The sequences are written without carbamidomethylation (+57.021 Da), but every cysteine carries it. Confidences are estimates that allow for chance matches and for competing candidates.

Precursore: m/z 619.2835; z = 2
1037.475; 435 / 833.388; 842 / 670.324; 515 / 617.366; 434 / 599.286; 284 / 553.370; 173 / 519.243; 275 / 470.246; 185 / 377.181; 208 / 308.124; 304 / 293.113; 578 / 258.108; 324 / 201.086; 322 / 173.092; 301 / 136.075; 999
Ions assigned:
* 470.246 = y4
* 599.286 = y5
* 670.324 = y6
* 833.388 = y7
* 1037.475 = y9
* 519.243 = y9++
* 201.086 = b2
* 258.108 = b3
* 173.092 = a2
* 136.075 = imm(Y)
Proposed sequence: AEGFYAEHSAR (confidence 0.99)
Mods: none
Molecular formula: C54H76N16O18
Precursor error: +0.1 ppm
Share of listed intensity explained: 73%
Backbone bonds with an ion: 6 of 10
Cleavage: one end was not made by the enzyme

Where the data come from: Conditions of this sample: material: biological traces on historical clothing; extract: SDS-PAGE single band, trypsin digest. Digest: trypsin. Spectrometer: Orbitrap Astral.